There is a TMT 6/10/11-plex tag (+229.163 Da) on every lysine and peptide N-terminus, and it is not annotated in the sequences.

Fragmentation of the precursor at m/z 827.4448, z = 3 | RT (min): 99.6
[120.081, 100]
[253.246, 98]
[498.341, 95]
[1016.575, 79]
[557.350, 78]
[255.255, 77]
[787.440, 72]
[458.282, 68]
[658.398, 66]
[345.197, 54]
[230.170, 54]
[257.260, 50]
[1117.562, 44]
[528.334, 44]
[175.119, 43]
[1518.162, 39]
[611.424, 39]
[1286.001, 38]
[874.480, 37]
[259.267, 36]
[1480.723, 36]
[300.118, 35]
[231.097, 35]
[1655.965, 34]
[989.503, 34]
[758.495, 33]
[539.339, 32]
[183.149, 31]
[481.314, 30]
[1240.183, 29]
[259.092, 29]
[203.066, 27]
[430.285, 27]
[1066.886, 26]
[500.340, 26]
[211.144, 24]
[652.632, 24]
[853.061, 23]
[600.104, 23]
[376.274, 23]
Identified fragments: 120.081: immonium F, 175.119: y1, 183.149: int IP-CO, 203.066: int SD, 211.144: int IP, 230.170: intact tag, 231.097: int TE, 259.092: int EE, 345.197: b1, 430.285: a2, 458.282: b2, 481.314: y4-NH3, 498.341: y4, 539.339: b3-H2O, 557.350: b3, 611.424: y5, 658.398: b4, 758.495: y6, 787.440: b5, 874.480: b6, 989.503: b7, 1016.575: y8, 1117.562: b8
Assignment: DIVTESDQFSIEEFIPLLR
Probability: 0.99
Calculated monoisotopic mass: 2479.3049 Da
Precursor error: +3.1 ppm
Matched intensity: 63%
Bonds covered: 13 of 18
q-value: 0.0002
Residues the ladder does not order: F9-I11, P16-L18

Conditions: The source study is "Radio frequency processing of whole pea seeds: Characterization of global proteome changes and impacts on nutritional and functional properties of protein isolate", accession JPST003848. Sample origin: Lathyrus oleraceus subsp. oleraceus. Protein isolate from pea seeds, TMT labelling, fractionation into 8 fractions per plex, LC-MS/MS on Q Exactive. Experimental condition: material: seed protein isolate. Digestion of the proteins employed trypsin. The instrument was Q Exactive.